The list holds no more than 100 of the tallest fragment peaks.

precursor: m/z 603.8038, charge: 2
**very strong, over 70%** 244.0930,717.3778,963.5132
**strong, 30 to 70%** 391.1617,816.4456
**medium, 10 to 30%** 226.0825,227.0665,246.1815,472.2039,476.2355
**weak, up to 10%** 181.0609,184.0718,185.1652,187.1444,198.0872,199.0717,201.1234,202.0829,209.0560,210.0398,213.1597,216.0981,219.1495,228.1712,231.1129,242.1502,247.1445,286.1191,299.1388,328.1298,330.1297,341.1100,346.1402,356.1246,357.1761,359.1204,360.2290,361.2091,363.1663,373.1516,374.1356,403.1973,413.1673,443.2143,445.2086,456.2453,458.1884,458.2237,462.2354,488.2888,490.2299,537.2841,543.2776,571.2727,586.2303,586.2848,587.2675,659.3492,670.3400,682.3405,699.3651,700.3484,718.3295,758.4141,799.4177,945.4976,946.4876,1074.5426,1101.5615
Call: DQFVLQDDVK
ID confidence: high
Modified residues: none
Elemental formula: C53H83N13O19
Theoretical neutral mass: 1205.5928 Da
Bonds covered: 6 of 9
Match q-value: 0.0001
Fragment ions:
185.1652,VL-CO internal
213.1597,VL internal
216.0981,a2+
219.1495,FV-CO internal
226.0825,b2-H2O+
227.0665,b2-NH3+
228.1712,y2-H2O+
242.1502,LQ internal
244.0930,b2+
246.1815,y2+
247.1445,FV internal
330.1297,DDV internal
357.1761,LQD internal
359.1204,QDD internal
360.2290,FVL internal
361.2091,y3+
363.1663,a3+
373.1516,b3-H2O+
374.1356,b3-NH3+
391.1617,b3+
456.2453,VLQD internal
458.1884,QDDV internal
458.2237,y4-H2O+
462.2354,a4+
472.2039,LQDD internal
476.2355,y4+
488.2888,QFVL internal
490.2299,b4+
537.2841,y9-H2O++
586.2848,b5-NH3+
587.2675,y5-NH3+
699.3651,y6-H2O+
700.3484,y6-NH3+
717.3778,y6+
799.4177,y7-NH3+
816.4456,y7+
945.4976,y8-H2O+
946.4876,y8-NH3+
963.5132,y8+
1074.5426,y9-NH3+

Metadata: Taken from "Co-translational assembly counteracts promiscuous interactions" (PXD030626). The origin of the sample is Saccharomyces cerevisiae. Sample conditions: material: affinity pull-down eluate. Digestion: trypsin. Mass spectrometer used: Orbitrap Fusion Lumos. Fragment peaks have been charge-reduced to 1+ wherever their charge could be determined.